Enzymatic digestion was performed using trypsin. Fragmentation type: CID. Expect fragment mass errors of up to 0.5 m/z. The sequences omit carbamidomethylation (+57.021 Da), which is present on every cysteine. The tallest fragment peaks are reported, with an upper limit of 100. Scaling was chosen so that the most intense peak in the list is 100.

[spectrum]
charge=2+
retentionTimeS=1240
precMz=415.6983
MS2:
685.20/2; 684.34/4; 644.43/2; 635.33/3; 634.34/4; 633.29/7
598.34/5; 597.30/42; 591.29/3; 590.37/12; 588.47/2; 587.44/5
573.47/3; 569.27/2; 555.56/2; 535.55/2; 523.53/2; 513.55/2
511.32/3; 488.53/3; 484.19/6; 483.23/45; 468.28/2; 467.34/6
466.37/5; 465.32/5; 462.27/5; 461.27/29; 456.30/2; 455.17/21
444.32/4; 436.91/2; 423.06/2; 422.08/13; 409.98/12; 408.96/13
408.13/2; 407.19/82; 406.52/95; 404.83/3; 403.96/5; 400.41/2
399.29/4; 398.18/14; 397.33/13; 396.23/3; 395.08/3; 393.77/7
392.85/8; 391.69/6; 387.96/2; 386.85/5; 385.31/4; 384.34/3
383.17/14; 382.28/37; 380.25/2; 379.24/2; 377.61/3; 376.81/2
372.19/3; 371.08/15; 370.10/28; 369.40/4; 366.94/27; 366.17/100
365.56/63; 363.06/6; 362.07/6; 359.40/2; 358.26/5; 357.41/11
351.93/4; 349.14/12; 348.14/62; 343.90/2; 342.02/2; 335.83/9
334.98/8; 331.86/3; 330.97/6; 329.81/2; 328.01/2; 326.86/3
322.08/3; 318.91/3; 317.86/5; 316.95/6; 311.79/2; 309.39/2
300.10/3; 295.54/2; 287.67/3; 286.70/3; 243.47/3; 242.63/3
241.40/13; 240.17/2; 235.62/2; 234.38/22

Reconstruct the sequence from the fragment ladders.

The precursor, m/z 415.6983 with charge state 2+, has neutral mass 829.382 Da.

y ions, from the C-terminus, starting at water plus a proton (19.018):
y? 348.14: +329.12 = a gap (residues unknown)
y? 461.27: +113.13 = L/I
y? 590.37: +129.10 = E
The whole peptide (MH+) lies 240.02 above the last y ion, matching a gap (residues unknown)

Beginning at a proton (1.007), read the b ions from the N-terminus:
b? 370.10: +369.09 = a gap (residues unknown)
b? 483.23: +113.13 = L/I
b? 597.30: +114.07 = N
b? 684.34: +87.04 = S
Interval from the last b ion to the full peptide (MH+ less H2O): 128.04 = K/Q

Putting the steps together: [240.02]ELNS(K/Q). This is not a full sequence. Each L may be isoleucine.

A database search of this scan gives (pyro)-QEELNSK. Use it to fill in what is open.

240.02 Da is (pyro)-QE, whose residues add up to 240.075.
Peptide mass: 829.382 Da (calculated).

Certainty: 95%
Assigned peaks:
406.52	prec-H2O++
348.14	y(3)
483.23	b(4)
597.30	b(5)
461.27	y(4)
370.10	b(3)
590.37	y(5)
484.19	b(4) M+1
598.34	b(5) M+1
462.27	y(4) M+1
684.34	b(6)
444.32	y(4)-NH3
591.29	y(5) M+1
685.20	b(6) M+1